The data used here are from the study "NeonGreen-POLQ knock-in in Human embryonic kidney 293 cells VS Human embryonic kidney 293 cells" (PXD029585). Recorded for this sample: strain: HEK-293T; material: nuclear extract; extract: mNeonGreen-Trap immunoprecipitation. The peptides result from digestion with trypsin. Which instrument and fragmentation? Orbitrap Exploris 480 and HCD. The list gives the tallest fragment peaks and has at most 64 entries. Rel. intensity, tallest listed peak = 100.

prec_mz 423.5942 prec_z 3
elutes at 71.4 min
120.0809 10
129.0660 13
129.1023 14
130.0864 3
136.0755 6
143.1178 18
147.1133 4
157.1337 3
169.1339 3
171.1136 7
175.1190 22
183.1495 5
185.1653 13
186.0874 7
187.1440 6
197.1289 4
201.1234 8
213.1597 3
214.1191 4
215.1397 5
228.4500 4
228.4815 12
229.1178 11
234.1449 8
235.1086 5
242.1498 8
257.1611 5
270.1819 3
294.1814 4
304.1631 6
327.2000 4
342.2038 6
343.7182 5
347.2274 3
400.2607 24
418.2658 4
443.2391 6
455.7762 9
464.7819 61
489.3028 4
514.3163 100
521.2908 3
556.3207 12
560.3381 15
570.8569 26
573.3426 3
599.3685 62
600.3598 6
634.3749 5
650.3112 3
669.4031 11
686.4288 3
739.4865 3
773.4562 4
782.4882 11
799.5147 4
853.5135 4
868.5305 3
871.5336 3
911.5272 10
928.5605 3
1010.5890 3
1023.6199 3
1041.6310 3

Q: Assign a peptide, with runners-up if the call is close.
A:
  AGLVELLLRER | confident

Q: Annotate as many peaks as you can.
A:
m/z 514.3163: y8++
m/z 599.3685: y10++
m/z 464.7819: y7++
m/z 570.8569: y9++
m/z 400.2607: y6++
m/z 175.1190: y1
m/z 143.1178: int(GL-CO)
m/z 129.0660: b2
m/z 185.1653: int(LV-CO)
m/z 556.3207: y4-NH3
m/z 229.1178: int(VE)
m/z 782.4882: y6-NH3
m/z 669.4031: y5-NH3
m/z 911.5272: y7-NH3
m/z 455.7762: y7-H2O++
m/z 242.1498: b3
m/z 201.1234: int(VE-CO)
m/z 171.1136: int(GL)
m/z 342.2038: int(LVE)
m/z 443.2391: y3-NH3
m/z 304.1631: y2
m/z 343.7182: y5++
m/z 799.5147: y6
m/z 686.4288: y5
m/z 270.1819: int(GLV)
m/z 928.5605: y7
m/z 573.3426: y4
m/z 213.1597: int(LV)
m/z 1010.5890: y8-NH3

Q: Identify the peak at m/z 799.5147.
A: The peak at m/z 799.5147 belongs to y6, i.e. the last 6 residues (LLLRER), charge 1+.